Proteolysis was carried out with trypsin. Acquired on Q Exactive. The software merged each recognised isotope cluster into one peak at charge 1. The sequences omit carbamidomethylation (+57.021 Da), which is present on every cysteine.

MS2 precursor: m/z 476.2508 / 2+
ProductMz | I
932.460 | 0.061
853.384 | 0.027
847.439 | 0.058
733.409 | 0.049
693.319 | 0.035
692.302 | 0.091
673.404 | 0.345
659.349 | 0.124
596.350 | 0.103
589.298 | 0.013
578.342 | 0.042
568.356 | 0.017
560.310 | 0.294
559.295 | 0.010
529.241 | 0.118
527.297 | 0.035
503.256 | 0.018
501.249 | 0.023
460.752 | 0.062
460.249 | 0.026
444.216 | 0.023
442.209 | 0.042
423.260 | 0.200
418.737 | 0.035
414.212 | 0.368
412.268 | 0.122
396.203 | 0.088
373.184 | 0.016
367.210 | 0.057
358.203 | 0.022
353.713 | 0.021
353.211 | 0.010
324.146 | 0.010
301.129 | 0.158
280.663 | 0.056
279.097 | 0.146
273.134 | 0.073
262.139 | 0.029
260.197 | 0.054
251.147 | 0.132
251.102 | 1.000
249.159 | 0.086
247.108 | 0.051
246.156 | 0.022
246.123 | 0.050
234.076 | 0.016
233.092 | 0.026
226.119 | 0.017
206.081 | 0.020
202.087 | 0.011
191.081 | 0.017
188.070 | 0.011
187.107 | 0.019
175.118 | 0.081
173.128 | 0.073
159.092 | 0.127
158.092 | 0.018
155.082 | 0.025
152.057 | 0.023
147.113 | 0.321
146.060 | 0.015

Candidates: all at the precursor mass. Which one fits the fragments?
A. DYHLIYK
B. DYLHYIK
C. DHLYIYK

DYLHYIK, labeled B.

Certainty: firm, 99%
Explained peaks: 147.113: y1, 251.102: a2, 260.197: y2, 273.134: int HY-28, 279.097: b2, 280.663: y4^2, 301.129: int HY, 414.212: int YLH, 418.737: y6^2, 423.260: y3, 527.297: int LHYI, 529.241: b4, 673.404: y5, 692.302: b5